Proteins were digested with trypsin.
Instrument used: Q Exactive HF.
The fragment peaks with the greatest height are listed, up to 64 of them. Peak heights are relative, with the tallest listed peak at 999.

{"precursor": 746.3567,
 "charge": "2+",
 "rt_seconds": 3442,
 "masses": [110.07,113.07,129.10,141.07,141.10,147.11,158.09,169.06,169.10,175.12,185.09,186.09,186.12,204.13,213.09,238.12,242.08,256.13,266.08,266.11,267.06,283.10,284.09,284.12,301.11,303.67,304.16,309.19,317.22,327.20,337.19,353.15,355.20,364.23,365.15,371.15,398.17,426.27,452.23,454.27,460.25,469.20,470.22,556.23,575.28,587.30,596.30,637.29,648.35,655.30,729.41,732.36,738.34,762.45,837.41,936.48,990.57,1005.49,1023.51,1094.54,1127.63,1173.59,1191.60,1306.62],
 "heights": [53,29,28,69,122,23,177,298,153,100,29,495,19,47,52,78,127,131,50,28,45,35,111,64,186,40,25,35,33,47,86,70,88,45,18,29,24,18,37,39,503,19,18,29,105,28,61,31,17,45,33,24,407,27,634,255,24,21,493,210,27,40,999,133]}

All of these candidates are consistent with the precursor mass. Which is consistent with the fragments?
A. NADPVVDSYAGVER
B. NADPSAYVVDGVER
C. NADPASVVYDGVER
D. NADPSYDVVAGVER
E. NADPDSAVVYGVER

NADPASVVYDGVER, candidate C. How many b and y ions match? 10 for A, 13 for B, 17 for C, 11 for D and 10 for E.

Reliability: very high
Assignments:
* 141.10 = int(PA-CO)
* 158.09 = a2
* 169.06 = b2-NH3
* 169.10 = int(PA)
* 175.12 = y1
* 185.09 = int(DP-CO)
* 186.09 = b2
* 213.09 = int(DP)
* 238.12 = int(PAS-H2O)
* 256.13 = int(PAS)
* 283.10 = b3-H2O
* 284.09 = b3-NH3
* 284.12 = int(ADP)
* 301.11 = b3
* 304.16 = y2
* 355.20 = int(PASV)
* 371.15 = int(DPAS)
* 398.17 = b4
* 454.27 = int(PASVV)
* 460.25 = y4
* 469.20 = b5
* 575.28 = y5
* 587.30 = y11-H2O²⁺
* 596.30 = y11²⁺
* 637.29 = b7-H2O
* 655.30 = b7
* 738.34 = y6
* 837.41 = y7
* 936.48 = y8
* 1005.49 = y9-H2O
* 1023.51 = y9
* 1094.54 = y10
* 1173.59 = y11-H2O
* 1191.60 = y11
* 1306.62 = y12